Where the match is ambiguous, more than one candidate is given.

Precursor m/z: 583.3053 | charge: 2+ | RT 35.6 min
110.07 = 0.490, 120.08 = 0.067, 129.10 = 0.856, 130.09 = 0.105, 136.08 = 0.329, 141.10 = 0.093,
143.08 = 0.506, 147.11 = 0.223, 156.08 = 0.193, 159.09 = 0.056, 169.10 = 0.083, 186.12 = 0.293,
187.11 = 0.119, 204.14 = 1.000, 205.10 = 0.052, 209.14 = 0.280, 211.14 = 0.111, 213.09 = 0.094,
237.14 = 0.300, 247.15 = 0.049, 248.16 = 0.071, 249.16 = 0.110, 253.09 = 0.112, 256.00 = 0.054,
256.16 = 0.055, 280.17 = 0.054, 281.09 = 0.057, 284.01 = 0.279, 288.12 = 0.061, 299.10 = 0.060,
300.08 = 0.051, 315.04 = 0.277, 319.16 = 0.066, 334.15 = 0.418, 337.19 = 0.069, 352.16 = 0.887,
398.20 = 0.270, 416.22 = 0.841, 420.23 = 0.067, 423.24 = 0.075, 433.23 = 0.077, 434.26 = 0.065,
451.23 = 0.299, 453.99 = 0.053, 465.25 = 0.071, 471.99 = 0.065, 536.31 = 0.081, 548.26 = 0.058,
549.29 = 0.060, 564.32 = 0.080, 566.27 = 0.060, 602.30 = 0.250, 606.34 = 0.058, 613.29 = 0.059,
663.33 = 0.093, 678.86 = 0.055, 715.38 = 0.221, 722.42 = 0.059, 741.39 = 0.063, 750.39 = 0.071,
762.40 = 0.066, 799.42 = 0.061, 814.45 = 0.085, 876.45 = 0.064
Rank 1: VDHVIWPDGK
ID confidence: 0.99
Modifications: none | Calculated mass: 1164.5928 Da | Backbone bonds with an ion: 7 of 9 | Observed mass: 1164.596 Da | Order not shown by the fragments: V1-H3
Peak labels:
mz,ion
204.14,y2
352.16,b3
129.10,y1-H2O
416.22,y4
110.07,imm H
334.15,b3-H2O
237.14,internal HV
451.23,b4
186.12,y2-H2O
209.14,internal HV-CO
398.20,y4-H2O
602.30,y5
147.11,y1
715.38,y6
187.11,a2
253.09,internal DH
130.09,y1-NH3
213.09,internal PD
814.45,y7
564.32,b5
433.23,b4-H2O
423.24,a4
465.25,internal DHVI
319.16,y3
159.09,imm W

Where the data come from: Sample species: Homo sapiens. Tandem mass spectra were obtained by HCD.